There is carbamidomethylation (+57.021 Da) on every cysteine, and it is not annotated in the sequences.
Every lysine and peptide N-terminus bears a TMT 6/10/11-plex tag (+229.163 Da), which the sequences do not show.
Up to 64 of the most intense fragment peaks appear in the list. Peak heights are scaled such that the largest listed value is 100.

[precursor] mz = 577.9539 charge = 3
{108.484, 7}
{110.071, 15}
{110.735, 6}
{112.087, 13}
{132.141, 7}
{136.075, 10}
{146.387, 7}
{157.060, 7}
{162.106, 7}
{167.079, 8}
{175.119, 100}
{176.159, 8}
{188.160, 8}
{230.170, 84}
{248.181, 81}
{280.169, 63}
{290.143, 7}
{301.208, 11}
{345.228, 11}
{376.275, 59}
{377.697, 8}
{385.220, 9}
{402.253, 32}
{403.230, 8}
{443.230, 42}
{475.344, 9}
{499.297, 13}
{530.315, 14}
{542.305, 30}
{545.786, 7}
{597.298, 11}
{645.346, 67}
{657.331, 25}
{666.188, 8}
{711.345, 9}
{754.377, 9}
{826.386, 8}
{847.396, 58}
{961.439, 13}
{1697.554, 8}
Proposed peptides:
- ATQDSDNPDLRDR (near certain)
Monoisotopic mass: 1730.8386 Da
Precursor mass error: +0.7 ppm
Explained intensity: 66%
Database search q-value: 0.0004
Order taken from the database: S5-D6, P8-D9, L10-R11
Labelled peaks:
175.119 → y1
230.170 → cleaved tag
645.346 → b4
280.169 → y4^2
847.396 → b6
443.230 → y7^2
402.253 → b2
542.305 → y4-NH3
657.331 → y5-NH3
530.315 → b3
112.087 → immonium R-NH3
961.439 → b7
301.208 → b1
597.298 → int. PDLRD
754.377 → y6-NH3
385.220 → int. DLR
377.697 → y6-NH3^2
290.143 → y2

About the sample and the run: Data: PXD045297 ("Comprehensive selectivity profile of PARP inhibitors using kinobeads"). This sample is of Homo sapiens origin. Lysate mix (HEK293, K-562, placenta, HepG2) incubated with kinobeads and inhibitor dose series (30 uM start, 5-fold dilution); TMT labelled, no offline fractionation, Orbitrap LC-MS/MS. Proteins were digested with trypsin.